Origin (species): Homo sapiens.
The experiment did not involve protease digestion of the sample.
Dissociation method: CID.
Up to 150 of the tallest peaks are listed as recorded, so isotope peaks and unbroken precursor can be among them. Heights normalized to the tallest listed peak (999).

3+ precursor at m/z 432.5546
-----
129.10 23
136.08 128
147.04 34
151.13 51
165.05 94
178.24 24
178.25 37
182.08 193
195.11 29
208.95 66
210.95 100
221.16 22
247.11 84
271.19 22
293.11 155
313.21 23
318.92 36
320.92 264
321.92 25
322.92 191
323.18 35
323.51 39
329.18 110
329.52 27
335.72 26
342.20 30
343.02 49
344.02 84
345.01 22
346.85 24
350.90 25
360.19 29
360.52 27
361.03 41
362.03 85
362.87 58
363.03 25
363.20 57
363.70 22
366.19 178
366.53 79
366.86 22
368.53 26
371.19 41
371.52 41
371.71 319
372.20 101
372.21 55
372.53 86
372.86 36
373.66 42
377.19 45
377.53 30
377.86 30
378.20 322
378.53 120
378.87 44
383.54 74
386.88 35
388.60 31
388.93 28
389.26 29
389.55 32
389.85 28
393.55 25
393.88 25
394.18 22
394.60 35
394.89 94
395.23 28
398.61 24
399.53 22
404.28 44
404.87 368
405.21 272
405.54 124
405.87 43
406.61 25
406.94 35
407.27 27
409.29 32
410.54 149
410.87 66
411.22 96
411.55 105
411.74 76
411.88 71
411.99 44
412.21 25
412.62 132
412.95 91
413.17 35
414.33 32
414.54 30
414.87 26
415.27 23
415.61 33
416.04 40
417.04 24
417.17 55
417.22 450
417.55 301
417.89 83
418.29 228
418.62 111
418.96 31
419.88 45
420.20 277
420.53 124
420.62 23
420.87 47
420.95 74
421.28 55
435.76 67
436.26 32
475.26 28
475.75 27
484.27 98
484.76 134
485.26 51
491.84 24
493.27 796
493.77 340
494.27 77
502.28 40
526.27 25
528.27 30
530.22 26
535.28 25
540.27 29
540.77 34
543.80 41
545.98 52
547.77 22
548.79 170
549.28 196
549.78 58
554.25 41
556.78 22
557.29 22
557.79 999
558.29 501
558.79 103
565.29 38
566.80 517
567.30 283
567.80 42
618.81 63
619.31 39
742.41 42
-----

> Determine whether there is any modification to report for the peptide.
No, none to report.

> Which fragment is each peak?
182.08 y1 +Y, 554.25 y4 +KDE, 313.21 b2 +RR, 221.16 b3²⁺ +K, 742.41 b5 +WD, 371.71 b5²⁺, 435.76 b6²⁺ +K, 493.27 b7²⁺ +D, 557.79 b8²⁺ +E, 293.11 y2-H2O, 484.27 b7-H2O²⁺, 484.76 b7-NH3²⁺, 548.79 b8-H2O²⁺, 549.28 b8-NH3²⁺, 136.08 imm. Y, 372.21 b5²⁺ M+1, 436.26 b6²⁺ M+1, 485.26 b7-NH3²⁺ M+1, 493.77 b7²⁺ M+1, 494.27 b7²⁺ M+2, 549.78 b8-NH3²⁺ M+1, 558.29 b8²⁺ M+1, 558.79 b8²⁺ M+2

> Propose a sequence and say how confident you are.
1) RRKWDKDEY (confidence 99%)

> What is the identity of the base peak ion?
m/z 557.79: b8²⁺, the first 8 residues (RRKWDKDE), charge 2+.

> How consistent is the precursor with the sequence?
The mass error is +0.1 ppm, as the calculated m/z is 432.5546.

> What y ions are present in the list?
y1 and y4.